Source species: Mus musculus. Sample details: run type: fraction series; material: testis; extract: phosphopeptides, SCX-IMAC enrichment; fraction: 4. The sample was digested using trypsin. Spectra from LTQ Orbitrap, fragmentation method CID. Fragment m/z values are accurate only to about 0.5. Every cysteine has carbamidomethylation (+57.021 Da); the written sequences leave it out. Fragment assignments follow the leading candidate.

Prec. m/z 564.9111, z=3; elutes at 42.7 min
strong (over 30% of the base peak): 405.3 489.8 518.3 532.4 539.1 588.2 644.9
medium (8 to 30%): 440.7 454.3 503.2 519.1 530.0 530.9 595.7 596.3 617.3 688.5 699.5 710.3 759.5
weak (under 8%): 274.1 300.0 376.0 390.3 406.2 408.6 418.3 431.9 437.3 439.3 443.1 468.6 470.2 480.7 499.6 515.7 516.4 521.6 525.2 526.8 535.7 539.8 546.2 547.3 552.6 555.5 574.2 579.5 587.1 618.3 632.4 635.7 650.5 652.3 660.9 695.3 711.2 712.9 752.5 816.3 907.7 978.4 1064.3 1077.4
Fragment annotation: 274.1 -> y2 +VR | 405.3 -> y3 +M | 518.3 -> y4 +L | 617.3 -> y5 +V | 688.5 -> y6 +A | 816.3 -> y7 +Q | 699.5 -> y11 2+ | 439.3 -> b6 2+ | 503.2 -> b7 2+ +Q | 588.2 -> b9 2+ +AV | 644.9 -> b10 2+ +L | 710.3 -> b11 2+ +M | 390.3 -> b6-H3PO4 2+ | 454.3 -> b7-H3PO4 2+ | 978.4 -> b8-H3PO4 | 489.8 -> b8-H3PO4 2+ | 1077.4 -> b9-H3PO4 | 595.7 -> b10-H3PO4 2+ | 539.1 -> b8 2+ or b9-H3PO4 2+ | 532.4 -> precursor-H3PO4 3+ | 406.2 -> y3 iso1 | 519.1 -> y4 iso1 | 618.3 -> y5 iso1
Match: S[Phospho]QS[Phospho]REEQAVLMVR
Probability correct: 99%
Modified residues: phosphorylation on S1 and phosphorylation on S3 | Chemical formula: C62H111N21O28P2S | Calculated mass: 1691.7103 Da | Precursor mass error: +0.7 ppm | Bond coverage: 7 of 12 | Order not shown by the fragments: S1-Q2, S3-E6, V12-R13